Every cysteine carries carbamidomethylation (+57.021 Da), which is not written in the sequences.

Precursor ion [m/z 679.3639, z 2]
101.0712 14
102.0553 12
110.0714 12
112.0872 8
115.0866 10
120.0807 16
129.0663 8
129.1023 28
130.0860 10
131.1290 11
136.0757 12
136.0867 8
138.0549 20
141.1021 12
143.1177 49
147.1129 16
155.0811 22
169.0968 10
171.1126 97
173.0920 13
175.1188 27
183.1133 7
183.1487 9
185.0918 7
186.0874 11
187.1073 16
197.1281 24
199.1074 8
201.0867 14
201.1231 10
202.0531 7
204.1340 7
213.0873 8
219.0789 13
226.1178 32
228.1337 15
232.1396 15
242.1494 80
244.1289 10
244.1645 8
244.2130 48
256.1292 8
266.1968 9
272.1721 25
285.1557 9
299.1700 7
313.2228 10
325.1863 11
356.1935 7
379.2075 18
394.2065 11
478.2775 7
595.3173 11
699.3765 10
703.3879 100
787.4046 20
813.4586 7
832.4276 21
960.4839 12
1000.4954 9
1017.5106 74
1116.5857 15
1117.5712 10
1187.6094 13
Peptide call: VAAVGQEPQVFGR
Posterior probability: 0.99
Mods: none | Protein match: Antigen peptide transporter 1 (TAP1, Q03518) | Residues: 581-593 | Residues whose order the peaks leave open: V1-A2, P8-Q9
Assignments: 101.0712 [immonium Q], 102.0553 [immonium E], 112.0872 [immonium R-NH3], 120.0807 [immonium F], 143.1177 [a2], 171.1126 [b2], 175.1188 [y1], 186.0874 [internal GQ], 226.1178 [internal PQ], 228.1337 [internal QV], 232.1396 [y2], 242.1494 [b3], 285.1557 [internal VGQ], 299.1700 [internal AAVG], 325.1863 [internal PQV], 356.1935 [internal AVGQ], 379.2075 [y3], 478.2775 [y4], 703.3879 [y6], 832.4276 [y7], 960.4839 [y8], 1017.5106 [y9], 1116.5857 [y10], 1187.6094 [y11]

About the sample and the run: The material is from Homo sapiens. Sample conditions: material: primary macrophages; treatment: influenza A virus infection (H3N2 Udorn); time: 6 h; extract: phosphopeptide enrichment (iron affinity); method: Q Exactive positive DDA top10 HCD, 110 min gradient. Fragmentation = HCD.